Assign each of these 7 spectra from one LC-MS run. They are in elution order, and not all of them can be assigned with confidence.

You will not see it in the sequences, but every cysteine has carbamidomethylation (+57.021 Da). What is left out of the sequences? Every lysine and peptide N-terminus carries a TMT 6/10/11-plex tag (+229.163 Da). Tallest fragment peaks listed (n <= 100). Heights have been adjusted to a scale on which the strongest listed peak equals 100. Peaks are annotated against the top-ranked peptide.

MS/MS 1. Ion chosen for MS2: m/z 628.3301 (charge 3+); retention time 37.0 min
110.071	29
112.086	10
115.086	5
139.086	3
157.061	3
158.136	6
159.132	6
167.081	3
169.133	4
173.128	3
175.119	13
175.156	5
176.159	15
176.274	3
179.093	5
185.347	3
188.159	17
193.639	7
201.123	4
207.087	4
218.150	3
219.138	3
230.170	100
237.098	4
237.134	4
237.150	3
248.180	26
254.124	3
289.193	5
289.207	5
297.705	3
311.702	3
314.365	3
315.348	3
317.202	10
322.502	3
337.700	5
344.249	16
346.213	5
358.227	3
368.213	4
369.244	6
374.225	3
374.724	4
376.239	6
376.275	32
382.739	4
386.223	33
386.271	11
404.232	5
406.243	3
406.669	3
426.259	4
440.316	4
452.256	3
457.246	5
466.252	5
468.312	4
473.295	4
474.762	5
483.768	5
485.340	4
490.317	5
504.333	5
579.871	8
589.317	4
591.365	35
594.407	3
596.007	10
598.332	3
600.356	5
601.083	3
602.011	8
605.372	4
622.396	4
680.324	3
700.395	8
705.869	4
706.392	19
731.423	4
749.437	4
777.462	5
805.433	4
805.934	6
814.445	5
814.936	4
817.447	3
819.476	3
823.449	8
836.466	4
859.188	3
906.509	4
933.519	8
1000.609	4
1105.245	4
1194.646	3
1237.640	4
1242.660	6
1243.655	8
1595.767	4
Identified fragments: y1 +K at 376.275 | y2 +Q at 504.333 | y3 +S at 591.365 | y4 +D at 706.392 | y5 +L at 819.476 | y6 +S at 906.509 | b1 +R at 386.271 | b1 2+ at 193.639 | b2 +V at 485.340 | b3 +H at 622.396 | b3 2+ at 311.702 | b2-NH3 at 468.312 | b3-NH3 at 605.372 | b4-H3PO4 2+ at 346.213 | b7-H3PO4 2+ at 483.768 | b9-H3PO4 at 1194.646 | a3 at 594.407 | imm. H at 110.071 | imm. R-NH3 at 112.086 | cleaved tag at 230.170
Sequence: RVHS[+79.9663]TSSLDSQK (prob. 95%)
Elemental formula: C70[13C]8H134N21[15N]2O28P
Calculated mass: 1881.9715 Da
Error: -1.6 ppm
Backbone bonds with an ion: 9 of 11
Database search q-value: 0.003

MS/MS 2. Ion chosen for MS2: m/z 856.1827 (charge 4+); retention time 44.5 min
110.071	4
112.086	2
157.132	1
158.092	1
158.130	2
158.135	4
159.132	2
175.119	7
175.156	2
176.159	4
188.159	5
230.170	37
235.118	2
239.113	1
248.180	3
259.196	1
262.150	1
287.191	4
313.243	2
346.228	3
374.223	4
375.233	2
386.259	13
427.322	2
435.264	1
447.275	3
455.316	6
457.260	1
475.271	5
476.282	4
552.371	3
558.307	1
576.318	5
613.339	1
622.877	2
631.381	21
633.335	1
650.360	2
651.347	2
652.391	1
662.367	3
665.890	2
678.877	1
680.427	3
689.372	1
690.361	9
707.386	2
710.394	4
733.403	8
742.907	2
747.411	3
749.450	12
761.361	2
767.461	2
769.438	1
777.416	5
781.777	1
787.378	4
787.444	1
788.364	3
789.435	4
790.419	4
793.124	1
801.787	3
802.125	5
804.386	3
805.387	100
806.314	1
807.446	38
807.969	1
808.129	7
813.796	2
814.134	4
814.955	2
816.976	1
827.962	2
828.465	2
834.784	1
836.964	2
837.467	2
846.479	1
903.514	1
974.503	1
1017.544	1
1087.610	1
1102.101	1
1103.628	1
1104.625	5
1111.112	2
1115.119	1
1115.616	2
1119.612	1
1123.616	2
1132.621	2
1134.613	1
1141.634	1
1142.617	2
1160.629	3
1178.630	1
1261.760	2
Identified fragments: y1 +R at 175.119 | y2 +S at 262.150 | y3 +L at 375.233 | y4 +T at 476.282 | y5 +H at 613.339 | y6 +P at 710.394 | y7 +P at 807.446 | y9 +PK at 1261.760 | y9 2+ at 631.381 | b1 +G at 287.191 | b2 +S at 374.223 | b3 +T at 475.271 | b4 +T at 576.318 | b5 +N at 690.361 | b6 +D at 805.387 | b9 2+ +PPK at 678.877 | b10 2+ +Q at 742.907 | y1-NH3 at 158.092 | y7-H2O at 789.435 | y7-NH3 at 790.419 | y10-H3PO4 2+ at 665.890 | y14-H3PO4 2+ at 836.964 | b3-H2O at 457.260 | b4-H2O at 558.307 | b6-H2O at 787.378 | b6-NH3 at 788.364 | b11-H3PO4 2+ at 777.416 | a1 at 259.196 | a2 at 346.228 | a3 at 447.275 | a5 at 662.367 | int PH at 235.118 | int HT at 239.113 | int PK-CO at 427.322 | int PK at 455.316 | int PPK at 552.371 | int PPHTLS at 633.335 | int PPKQ at 680.427 | imm. H at 110.071 | imm. R-NH3 at 112.086 | cleaved tag at 230.170 | y14-H3PO4 2+ M+1 at 837.467
Sequence: GSTTNDPPKQS[+79.9663]PGSTS[+79.9663]PKPPHTLSR (prob. 95%)
Elemental formula: C132[13C]12H238N37[15N]3O51P2
Calculated mass: 3420.7048 Da
Error: -0.9 ppm
Backbone bonds with an ion: 16 of 24

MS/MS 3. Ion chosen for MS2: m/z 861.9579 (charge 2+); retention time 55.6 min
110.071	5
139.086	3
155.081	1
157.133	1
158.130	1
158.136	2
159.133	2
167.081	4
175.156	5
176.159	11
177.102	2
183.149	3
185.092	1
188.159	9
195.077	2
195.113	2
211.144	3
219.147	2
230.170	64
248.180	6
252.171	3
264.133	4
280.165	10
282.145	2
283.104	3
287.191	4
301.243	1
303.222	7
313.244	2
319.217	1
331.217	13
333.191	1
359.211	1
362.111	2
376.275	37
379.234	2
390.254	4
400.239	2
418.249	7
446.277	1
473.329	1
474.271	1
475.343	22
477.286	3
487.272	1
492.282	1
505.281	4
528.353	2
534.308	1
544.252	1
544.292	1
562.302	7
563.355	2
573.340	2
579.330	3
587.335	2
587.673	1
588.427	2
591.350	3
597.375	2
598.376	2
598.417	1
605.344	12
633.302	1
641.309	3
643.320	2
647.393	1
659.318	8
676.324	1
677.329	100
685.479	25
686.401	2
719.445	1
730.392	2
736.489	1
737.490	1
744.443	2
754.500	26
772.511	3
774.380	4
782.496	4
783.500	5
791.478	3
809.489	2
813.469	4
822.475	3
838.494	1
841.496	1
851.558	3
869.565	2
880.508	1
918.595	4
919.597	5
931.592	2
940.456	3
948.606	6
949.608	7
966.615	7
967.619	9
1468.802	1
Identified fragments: y1 +K at 376.275 | y2 +V at 475.343 | y3 +L at 588.427 | y4 +P at 685.479 | b1 +T at 331.217 | b2 +S at 418.249 | b3 +S at 505.281 | b4 +G at 562.302 | b5 +D at 677.329 | b6 +P at 774.380 | y5-H3PO4 at 754.500 | y6-H3PO4 at 851.558 | y7-H3PO4 at 948.606 | b2-H2O at 400.239 | b3-H2O at 487.272 | b4-H2O at 544.292 | b5-H2O at 659.318 | b8-H3PO4 at 940.456 | a1 at 303.222 | a2 at 390.254 | a3 at 477.286 | a4 at 534.308 | int PL-CO at 183.149 | int PP at 195.113 | int PL at 211.144 | int PPS[+79.9663] at 362.111 | cleaved tag at 230.170 | y7-H3PO4 M+1 at 949.608
Sequence: TSSGDPPS[+79.9663]PLVK (prob. 99%)
Elemental formula: C67[13C]8H126N15[15N]2O26P
Calculated mass: 1721.9007 Da
Error: +0.3 ppm
Backbone bonds with an ion: 10 of 11
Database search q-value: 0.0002

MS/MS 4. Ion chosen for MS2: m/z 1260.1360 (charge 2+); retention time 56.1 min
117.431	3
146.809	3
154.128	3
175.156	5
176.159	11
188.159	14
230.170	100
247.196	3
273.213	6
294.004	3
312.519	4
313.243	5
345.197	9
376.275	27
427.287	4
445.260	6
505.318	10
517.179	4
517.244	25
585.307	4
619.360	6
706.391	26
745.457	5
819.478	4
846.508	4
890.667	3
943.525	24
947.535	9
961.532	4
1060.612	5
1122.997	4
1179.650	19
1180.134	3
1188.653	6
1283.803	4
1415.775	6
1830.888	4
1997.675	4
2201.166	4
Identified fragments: y1 +K at 376.275 | y2 +E at 505.318 | y3 +N at 619.360 | y4 +S at 706.391 | y5 +I at 819.478 | y6 +Q at 947.535 | y7 +L at 1060.612 | b1 +D at 345.197 | b3 +GD at 517.244 | b5 +KS at 961.532 | b5-H2O at 943.525 | cleaved tag at 230.170
Sequence: DGDKSPM[+15.9949]SS[+79.9663]LQISNEK (prob. 50%); DGDKSPM[+15.9949]S[+79.9663]SLQISNEK (prob. 35%); DGDKS[+79.9663]PM[+15.9949]SSLQISNEK (prob. 10%)
Same sequence; the site is what is uncertain.

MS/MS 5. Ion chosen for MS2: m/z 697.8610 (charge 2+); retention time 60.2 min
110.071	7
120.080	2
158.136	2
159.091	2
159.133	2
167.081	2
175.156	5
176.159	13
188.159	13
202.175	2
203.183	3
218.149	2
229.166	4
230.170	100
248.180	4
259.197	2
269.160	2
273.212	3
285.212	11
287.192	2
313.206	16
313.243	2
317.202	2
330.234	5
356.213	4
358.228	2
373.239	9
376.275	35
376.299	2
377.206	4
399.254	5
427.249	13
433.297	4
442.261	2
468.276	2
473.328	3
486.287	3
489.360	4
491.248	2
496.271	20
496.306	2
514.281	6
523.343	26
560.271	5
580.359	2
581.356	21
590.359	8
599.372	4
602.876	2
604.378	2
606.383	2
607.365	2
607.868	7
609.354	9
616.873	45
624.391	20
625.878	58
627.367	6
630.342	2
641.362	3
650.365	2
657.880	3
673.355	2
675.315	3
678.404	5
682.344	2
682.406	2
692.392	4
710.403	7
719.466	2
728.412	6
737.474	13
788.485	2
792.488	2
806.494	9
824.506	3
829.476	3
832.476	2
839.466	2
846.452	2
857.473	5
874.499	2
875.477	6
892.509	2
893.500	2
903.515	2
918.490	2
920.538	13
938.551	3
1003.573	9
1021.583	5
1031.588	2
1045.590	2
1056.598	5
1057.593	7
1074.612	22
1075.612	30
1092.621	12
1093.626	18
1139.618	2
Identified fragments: y1 +K at 376.275 | y2 +F at 523.343 | y3 +T at 624.391 | y4 +L at 737.474 | b1 +M[+15.9949] at 377.206 | b2 +N at 491.248 | y3-H2O at 606.383 | y3-NH3 at 607.365 | y4-H2O at 719.466 | y5-H3PO4 at 806.494 | y6-H3PO4 at 920.538 | b2-CH4SO at 427.249 | b3-H3PO4 at 560.271 | b4-H3PO4 at 673.355 | imm. F at 120.080 | cleaved tag at 230.170
Sequence: M[+15.9949]NS[+79.9663]LTFK (prob. 99%)
Elemental formula: C53[13C]8H102N11[15N]2O19PS
Calculated mass: 1393.7082 Da
Error: -0.6 ppm
Backbone bonds with an ion: 6 of 6
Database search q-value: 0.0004

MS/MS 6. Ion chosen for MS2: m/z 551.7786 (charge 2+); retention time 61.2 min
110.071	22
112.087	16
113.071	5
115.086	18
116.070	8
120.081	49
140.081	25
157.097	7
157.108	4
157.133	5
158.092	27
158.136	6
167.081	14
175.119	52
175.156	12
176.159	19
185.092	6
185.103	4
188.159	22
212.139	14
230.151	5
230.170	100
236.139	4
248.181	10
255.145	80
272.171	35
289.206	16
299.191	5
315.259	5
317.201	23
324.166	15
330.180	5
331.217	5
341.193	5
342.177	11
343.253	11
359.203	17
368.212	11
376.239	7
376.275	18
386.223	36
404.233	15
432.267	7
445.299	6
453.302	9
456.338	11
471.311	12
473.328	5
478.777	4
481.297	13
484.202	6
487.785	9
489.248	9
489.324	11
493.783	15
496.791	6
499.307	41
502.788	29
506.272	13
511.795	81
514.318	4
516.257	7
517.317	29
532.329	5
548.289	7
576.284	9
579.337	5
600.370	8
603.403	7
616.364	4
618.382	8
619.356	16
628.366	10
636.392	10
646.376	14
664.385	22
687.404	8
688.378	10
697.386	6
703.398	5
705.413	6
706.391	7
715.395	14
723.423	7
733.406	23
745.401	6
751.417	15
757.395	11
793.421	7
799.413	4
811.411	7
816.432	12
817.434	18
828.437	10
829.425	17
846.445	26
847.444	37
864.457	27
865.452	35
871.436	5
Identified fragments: y1 +R at 175.119 | y2 +P at 272.171 | y3 +S at 359.203 | y4 +F at 506.272 | y5 +L at 619.356 | b1 +S at 317.201 | b2 +S[+79.9663] at 484.202 | y1-H2O at 157.108 | y1-NH3 at 158.092 | y2-NH3 at 255.145 | y3-H2O at 341.193 | y3-NH3 at 342.177 | y4-NH3 at 489.248 | y6-H3PO4 at 688.378 | b2-H3PO4 at 386.223 | b3-H3PO4 at 499.307 | b4-H3PO4 at 646.376 | b5-H3PO4 at 733.406 | a1 at 289.206 | parent-H3PO4 2+ at 502.788 | imm. R-NH3 at 112.087 | imm. F at 120.081 | cleaved tag at 230.170
Sequence: SS[+79.9663]LFSPR (prob. 95%)
Elemental formula: C43[13C]4H77N11[15N]O16P
Calculated mass: 1101.5423 Da
Error: +0.3 ppm
Backbone bonds with an ion: 6 of 6
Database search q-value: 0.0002

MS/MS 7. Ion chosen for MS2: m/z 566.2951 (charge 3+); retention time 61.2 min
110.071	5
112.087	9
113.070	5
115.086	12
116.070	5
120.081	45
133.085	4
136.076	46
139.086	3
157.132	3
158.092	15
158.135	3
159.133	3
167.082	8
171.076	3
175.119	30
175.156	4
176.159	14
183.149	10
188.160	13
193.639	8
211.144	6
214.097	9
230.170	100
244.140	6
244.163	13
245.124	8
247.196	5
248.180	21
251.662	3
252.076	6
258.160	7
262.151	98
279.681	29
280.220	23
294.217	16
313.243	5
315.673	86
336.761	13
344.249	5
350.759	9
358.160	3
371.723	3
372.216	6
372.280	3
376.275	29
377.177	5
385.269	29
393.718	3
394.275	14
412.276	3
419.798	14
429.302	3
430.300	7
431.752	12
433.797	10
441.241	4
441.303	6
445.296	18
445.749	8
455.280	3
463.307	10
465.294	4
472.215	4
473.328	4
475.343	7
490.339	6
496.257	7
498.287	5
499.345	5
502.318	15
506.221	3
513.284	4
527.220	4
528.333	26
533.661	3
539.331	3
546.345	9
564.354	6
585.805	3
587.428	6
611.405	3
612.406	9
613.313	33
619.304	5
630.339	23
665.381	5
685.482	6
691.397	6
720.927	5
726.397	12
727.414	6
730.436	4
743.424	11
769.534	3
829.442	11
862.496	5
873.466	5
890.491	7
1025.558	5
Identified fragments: y1 +K at 376.275 | y2 +S at 463.307 | y3 +T at 564.354 | b1 2+ +R at 193.639 | b2 2+ +E at 258.160 | b3 +D at 630.339 | b3 2+ at 315.673 | b4 +I at 743.424 | b4 2+ at 372.216 | b5 +F at 890.491 | b5 2+ at 445.749 | y2-H2O at 445.296 | y3-H2O at 546.345 | b2-NH3 at 498.287 | b3-NH3 at 613.313 | b4-NH3 at 726.397 | b5-NH3 at 873.466 | a5 at 862.496 | int EDI at 358.160 | imm. R-NH3 at 112.087 | imm. F at 120.081 | imm. Y at 136.076 | cleaved tag at 230.170
Sequence: REDIFY[+79.9663]TSK (prob. 90%)
Elemental formula: C68[13C]8H120N15[15N]2O24P
Calculated mass: 1695.8639 Da
Error: -0.2 ppm
Backbone bonds with an ion: 8 of 8
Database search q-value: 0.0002

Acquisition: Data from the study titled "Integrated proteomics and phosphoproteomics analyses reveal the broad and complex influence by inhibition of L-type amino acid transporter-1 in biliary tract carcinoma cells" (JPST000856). Biological source: Homo sapiens. Sample conditions: strain: KKU-100; material: biliary tract cancer cells; extract: IMAC phosphopeptide enrichment. Protease for the digest: trypsin. The mass spectrometer was Q Exactive.